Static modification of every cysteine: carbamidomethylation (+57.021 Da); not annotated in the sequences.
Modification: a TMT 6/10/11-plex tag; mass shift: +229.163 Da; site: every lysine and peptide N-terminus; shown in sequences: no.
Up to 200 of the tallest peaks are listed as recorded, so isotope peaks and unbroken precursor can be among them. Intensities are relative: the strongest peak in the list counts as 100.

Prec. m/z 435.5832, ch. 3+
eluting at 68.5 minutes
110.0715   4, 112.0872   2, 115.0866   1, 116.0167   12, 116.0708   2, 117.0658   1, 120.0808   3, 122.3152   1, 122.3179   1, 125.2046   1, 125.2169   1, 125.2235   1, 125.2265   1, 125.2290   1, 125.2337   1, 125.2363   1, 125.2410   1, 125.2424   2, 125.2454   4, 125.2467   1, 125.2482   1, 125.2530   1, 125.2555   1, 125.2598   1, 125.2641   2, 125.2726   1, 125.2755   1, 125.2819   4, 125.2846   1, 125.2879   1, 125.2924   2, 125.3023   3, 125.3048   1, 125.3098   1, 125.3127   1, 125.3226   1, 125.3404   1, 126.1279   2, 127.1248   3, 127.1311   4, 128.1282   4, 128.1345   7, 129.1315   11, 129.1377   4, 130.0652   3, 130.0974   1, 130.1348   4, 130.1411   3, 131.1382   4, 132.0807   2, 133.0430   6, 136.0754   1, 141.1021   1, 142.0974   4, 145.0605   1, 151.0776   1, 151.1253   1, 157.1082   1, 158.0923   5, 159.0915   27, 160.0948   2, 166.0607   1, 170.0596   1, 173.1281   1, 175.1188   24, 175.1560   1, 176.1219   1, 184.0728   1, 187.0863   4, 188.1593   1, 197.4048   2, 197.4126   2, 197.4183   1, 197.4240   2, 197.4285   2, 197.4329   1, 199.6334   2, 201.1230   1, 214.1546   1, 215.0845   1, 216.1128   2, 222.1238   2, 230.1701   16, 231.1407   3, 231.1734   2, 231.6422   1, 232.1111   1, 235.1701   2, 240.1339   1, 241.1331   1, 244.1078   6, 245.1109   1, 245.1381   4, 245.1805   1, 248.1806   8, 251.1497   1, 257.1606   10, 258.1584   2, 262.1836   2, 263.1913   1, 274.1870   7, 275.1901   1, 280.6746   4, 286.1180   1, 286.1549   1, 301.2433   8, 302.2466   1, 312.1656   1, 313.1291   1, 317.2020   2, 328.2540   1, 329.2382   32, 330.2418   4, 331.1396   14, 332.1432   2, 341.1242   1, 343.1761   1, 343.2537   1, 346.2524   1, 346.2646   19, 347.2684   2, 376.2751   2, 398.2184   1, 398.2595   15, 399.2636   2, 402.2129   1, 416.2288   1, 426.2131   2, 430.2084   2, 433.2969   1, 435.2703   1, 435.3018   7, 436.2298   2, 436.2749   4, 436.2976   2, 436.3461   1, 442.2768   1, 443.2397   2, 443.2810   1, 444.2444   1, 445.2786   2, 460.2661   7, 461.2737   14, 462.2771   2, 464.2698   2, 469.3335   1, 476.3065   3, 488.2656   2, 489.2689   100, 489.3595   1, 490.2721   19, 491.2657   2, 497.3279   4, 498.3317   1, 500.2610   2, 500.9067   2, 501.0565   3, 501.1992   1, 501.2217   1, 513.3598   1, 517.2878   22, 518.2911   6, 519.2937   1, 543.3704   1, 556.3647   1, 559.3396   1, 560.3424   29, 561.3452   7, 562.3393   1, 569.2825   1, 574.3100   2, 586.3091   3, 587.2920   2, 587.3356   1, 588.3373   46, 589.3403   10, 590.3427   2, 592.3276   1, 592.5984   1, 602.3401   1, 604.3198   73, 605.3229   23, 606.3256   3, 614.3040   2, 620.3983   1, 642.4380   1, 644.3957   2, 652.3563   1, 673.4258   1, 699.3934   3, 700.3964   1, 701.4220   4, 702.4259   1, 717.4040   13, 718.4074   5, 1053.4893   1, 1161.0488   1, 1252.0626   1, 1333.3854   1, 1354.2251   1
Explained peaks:
175.12  y_1
274.19  y_2
460.27  y_3
517.29  y_4
604.32  y_5
717.40  y_6
329.24  b_1
489.27  b_2
588.34  b_3
701.42  b_4
157.11  y_1-H2O
158.09  y_1-NH3
257.16  y_2-NH3
443.24  y_3-NH3
222.12  y_3-NH3^2
500.26  y_4-NH3
586.31  y_5-H2O
587.29  y_5-NH3
699.39  y_6-H2O
301.24  a_1
461.27  a_2
560.34  a_3
673.43  a_4
117.07  internal SG-CO
145.06  internal SG
173.13  internal LS-CO
201.12  internal LS
216.11  internal GW-CO
244.11  internal GW
258.16  internal WV-CO
286.15  internal WV
313.13  internal SGW-H2O
331.14  internal SGW
343.18  internal GWV
430.21  internal SGWV
112.09  R-NH3 immonium
133.04  C(cam) immonium
159.09  W immonium
230.17  cleaved tag
126.13  tag reporter
127.12  tag reporter
127.13  tag reporter
128.13  tag reporter
128.13  tag reporter
129.13  tag reporter
129.14  tag reporter
130.13  tag reporter
130.14  tag reporter
131.14  tag reporter
160.09  W immonium iso1
176.12  y_1 iso1
231.17  cleaved tag iso1
245.11  internal GW iso1
275.19  y_2 iso1
302.25  a_1 iso1
330.24  b_1 iso1
332.14  internal SGW iso1
444.24  y_3-NH3 iso1
462.28  a_2 iso1
490.27  b_2 iso1
518.29  y_4 iso1
519.29  y_4 iso2
561.35  a_3 iso1
589.34  b_3 iso1
590.34  b_3 iso2
605.32  y_5 iso1
606.33  y_5 iso2
700.40  y_6-H2O iso1
702.43  b_4 iso1
718.41  y_6 iso1
Proposed sequence: VCVLSGWVR
Confidence: almost certain
Modified residues: only the fixed ones; Theoretical neutral mass: 1303.7274 Da; Intensity explained: 72%; Backbone bonds with an ion: 8 of 8; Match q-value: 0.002; Measured neutral mass: 1303.728 Da; Order not fixed by the main ion series: none

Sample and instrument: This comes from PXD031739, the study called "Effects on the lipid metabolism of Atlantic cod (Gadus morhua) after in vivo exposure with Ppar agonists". The sample originates from Gadus morhua. Experimental condition: material: liver. Digestion: trypsin. Fragmentation by HCD; spectra measured on Q Exactive.